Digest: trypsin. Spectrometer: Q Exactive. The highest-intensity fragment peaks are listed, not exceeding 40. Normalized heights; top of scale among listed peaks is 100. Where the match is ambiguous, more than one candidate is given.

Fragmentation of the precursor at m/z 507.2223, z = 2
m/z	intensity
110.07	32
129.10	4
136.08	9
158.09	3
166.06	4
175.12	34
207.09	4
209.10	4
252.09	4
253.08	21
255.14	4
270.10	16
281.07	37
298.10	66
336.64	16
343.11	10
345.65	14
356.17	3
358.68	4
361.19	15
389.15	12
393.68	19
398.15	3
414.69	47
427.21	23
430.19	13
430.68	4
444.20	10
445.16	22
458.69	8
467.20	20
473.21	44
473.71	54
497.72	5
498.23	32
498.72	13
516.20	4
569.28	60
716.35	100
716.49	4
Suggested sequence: C(+57.02)HFAHGER (confident, 99%)
Modified residues: carbamidomethylation on C1 | Calculated mass: 1012.4297 Da | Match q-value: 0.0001 | Measured neutral mass: 1012.430 Da | Order taken from the database: G6-E7
Ions assigned:
110.07	32	immonium H
129.10	4	?
136.08	9	?
158.09	3	y1-NH3
166.06	4	?
175.12	34	y1
207.09	4	?
209.10	4	internal AH
252.09	4	?
253.08	21	?
255.14	4	?
270.10	16	a2
281.07	37	?
298.10	66	b2
336.64	16	?
343.11	10	?
345.65	14	?
356.17	3	internal HFA
358.68	4	y6^2
361.19	15	y3
389.15	12	?
393.68	19	?
398.15	3	?
414.69	47	?
427.21	23	y7^2
430.19	13	?
430.68	4	?
444.20	10	?
445.16	22	b3
458.69	8	?
467.20	20	?
473.21	44	?
473.71	54	?
497.72	5	?
498.23	32	?
498.72	13	?
516.20	4	b4
569.28	60	y5
716.35	100	y6
716.49	4	?